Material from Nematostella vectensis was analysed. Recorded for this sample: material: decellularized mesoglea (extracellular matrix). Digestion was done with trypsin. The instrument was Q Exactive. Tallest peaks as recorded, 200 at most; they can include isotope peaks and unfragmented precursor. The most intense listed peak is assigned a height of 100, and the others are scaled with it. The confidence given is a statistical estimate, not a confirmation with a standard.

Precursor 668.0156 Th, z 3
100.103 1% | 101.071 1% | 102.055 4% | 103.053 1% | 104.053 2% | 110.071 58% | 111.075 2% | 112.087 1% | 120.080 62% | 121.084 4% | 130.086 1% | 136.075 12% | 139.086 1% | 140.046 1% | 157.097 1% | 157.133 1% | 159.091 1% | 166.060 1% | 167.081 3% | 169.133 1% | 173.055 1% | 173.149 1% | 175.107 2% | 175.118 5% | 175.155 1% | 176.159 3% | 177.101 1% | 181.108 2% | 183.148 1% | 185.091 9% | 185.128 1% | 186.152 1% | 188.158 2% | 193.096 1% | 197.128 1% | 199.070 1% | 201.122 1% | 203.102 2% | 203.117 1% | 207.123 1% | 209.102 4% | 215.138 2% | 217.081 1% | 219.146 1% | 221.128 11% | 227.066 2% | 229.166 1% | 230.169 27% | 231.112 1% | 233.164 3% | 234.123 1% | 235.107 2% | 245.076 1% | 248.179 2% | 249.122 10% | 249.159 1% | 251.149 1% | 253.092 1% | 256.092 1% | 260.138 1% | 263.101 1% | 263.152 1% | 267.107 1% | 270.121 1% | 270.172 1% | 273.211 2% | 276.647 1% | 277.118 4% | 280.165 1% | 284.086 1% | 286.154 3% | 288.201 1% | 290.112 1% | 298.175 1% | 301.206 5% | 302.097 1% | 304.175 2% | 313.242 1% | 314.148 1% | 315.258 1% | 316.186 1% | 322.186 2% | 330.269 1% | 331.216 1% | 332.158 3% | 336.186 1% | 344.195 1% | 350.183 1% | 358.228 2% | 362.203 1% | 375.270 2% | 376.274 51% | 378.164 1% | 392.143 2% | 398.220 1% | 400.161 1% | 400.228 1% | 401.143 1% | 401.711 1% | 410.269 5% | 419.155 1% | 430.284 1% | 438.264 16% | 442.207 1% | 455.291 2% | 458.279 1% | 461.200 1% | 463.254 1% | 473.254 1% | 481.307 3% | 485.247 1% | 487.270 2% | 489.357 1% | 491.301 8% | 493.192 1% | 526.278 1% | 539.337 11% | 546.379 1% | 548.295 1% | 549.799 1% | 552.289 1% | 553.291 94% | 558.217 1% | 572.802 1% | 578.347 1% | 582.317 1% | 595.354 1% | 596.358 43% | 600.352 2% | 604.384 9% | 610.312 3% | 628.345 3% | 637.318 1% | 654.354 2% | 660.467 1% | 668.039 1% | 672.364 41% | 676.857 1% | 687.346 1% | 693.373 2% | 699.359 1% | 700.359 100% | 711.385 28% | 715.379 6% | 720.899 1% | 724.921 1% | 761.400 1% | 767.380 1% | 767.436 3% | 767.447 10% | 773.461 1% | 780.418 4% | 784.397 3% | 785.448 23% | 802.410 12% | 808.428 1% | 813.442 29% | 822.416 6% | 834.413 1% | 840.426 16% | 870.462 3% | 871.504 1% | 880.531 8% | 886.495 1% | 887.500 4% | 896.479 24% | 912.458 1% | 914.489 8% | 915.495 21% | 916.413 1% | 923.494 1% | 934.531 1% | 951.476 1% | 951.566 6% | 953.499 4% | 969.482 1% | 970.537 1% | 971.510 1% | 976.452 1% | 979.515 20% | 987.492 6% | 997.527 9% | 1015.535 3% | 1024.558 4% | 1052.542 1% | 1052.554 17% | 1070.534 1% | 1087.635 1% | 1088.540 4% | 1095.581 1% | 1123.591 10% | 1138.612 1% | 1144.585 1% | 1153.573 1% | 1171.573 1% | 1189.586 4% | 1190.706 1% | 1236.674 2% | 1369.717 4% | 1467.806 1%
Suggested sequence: [+229.1629]-AHDFITTFEDGYK[+229.1629]
Match probability: 0.99
Also possible: none
Modifications: a TMT 6/10/11-plex tag on the N-terminus and a TMT 6/10/11-plex tag on K13
Calculated mass: 2001.0249 Da
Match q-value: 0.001
Source protein: Uncharacterized protein (NEMVEDRAFT_v1g206043, A7S348)
Protein positions: 674-686
Stretches of unproven order: none
Assigned peaks: 376.274 is y1, 539.337 is y2, 270.172 is y2++, 596.358 is y3, 711.385 is y4, 840.426 is y5, 987.492 is y6, 1088.540 is y7, 1189.586 is y8, 301.206 is b1, 438.264 is b2, 553.291 is b3, 700.359 is b4, 813.442 is b5, 914.489 is b6, 1015.535 is b7, 578.347 is y3-H2O, 693.373 is y4-H2O, 822.416 is y5-H2O, 969.482 is y6-H2O, 485.247 is y6-H2O++, 1070.534 is y7-H2O, 1171.573 is y8-H2O, 398.220 is b5-H2O++, 896.479 is b6-H2O, 997.527 is b7-H2O, 1144.585 is b8-H2O, 572.802 is b8-H2O++, 637.318 is b9-H2O++, 273.211 is a1, 410.269 is a2, 672.364 is a4, 785.448 is a5, 886.495 is a6, 173.055 is DG internal, 175.107 is TT-CO internal, 185.091 is TT-H2O internal, 197.128 is IT-H2O internal, 203.102 is TT internal, 215.138 is IT internal, 217.081 is ED-CO internal, 221.128 is TF-CO internal, 227.066 is ED-H2O internal, 231.112 is TF-H2O internal, 235.107 is DF-CO internal, 245.076 is ED internal, 249.122 is TF internal, 253.092 is HD internal, 263.101 is DF internal, 277.118 is FE internal, 284.086 is EDG-H2O internal, 298.175 is ITT-H2O internal, 302.097 is EDG internal, 316.186 is ITT internal, 344.195 is FIT-H2O internal, 362.203 is FIT internal, 378.164 is TFE internal, 392.143 is FED internal, 400.161 is HDF internal, 463.254 is FITT internal, 493.192 is TFED internal, 102.055 is imm(E), 110.071 is imm(H), 120.080 is imm(F), 136.075 is imm(Y), 230.169 is cleaved tag, 111.075 is imm(H) iso1, 121.084 is imm(F) iso1